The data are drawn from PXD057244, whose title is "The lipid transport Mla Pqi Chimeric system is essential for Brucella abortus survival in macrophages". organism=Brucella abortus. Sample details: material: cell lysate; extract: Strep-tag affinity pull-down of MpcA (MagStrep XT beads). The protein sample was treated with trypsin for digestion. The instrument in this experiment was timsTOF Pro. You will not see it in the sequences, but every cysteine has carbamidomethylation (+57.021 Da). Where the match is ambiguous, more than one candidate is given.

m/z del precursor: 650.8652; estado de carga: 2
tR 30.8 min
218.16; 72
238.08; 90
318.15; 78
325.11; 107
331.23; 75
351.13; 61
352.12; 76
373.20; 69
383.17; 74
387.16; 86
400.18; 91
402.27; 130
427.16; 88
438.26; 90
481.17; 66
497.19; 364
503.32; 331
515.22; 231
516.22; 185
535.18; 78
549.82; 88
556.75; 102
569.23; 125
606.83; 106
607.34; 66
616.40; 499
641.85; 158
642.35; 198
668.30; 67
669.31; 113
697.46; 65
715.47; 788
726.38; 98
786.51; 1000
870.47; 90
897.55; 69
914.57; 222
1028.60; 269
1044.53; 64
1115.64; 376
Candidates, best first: {"ANSNQAVLTALAK": 0.99}
Chemical formula: C55H97N17O19; Monoisotopic mass: 1299.7147 Da; Error: +0.9 ppm; Matched intensity: 68%; Bonds covered: 9 of 12; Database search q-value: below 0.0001; Protein: Diaminopimelate decarboxylase (lysA, Q57AS1); Residues: 61-73; Organism: Brucella abortus; Residues the ladder does not order: A1-N2, L11-K13
Annotated peaks:
| m/z | ion |
|---|---|
| 331.23 | y3 |
| 387.16 | b4 |
| 402.27 | y4 |
| 503.32 | y5 |
| 515.22 | b5 |
| 569.23 | b6-NH3 |
| 606.83 | y12-NH3++ |
| 616.40 | y6 |
| 641.85 | precursor-H2O++ |
| 642.35 | precursor-NH3++ |
| 668.30 | b7-NH3 |
| 697.46 | y7-H2O |
| 715.47 | y7 |
| 786.51 | y8 |
| 897.55 | y9-NH3 |
| 914.57 | y9 |
| 1028.60 | y10 |
| 1115.64 | y11 |